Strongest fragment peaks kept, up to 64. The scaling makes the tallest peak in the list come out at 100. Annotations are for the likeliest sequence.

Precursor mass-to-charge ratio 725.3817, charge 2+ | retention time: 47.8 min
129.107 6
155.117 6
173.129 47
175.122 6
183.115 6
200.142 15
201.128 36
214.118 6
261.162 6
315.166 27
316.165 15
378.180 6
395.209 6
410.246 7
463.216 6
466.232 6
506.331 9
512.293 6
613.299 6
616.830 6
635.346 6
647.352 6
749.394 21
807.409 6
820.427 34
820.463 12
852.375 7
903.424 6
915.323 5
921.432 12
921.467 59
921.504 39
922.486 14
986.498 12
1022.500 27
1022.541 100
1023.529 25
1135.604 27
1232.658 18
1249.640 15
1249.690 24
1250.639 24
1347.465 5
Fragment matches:
ion	m/z
y1	175.122
y5	635.346
y6	749.394
y7	820.427
y8	921.467
y9	1022.541
y10	1135.604
y11	1249.640
b3	315.166
b2-18	183.115
b4-18	410.246
a2	173.129
int VN	214.118
Plausible peptides:
#1 TVNLTTANEFIAR (99%)
Formula: C63H104N18O21; Intensity explained: 49%; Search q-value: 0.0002; Measured neutral mass: 1448.749 Da; Residues the ladder does not order: T1-V2, E9-A12

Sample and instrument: The enzyme used for digestion was trypsin. Measurements were performed with Orbitrap Fusion as the instrument.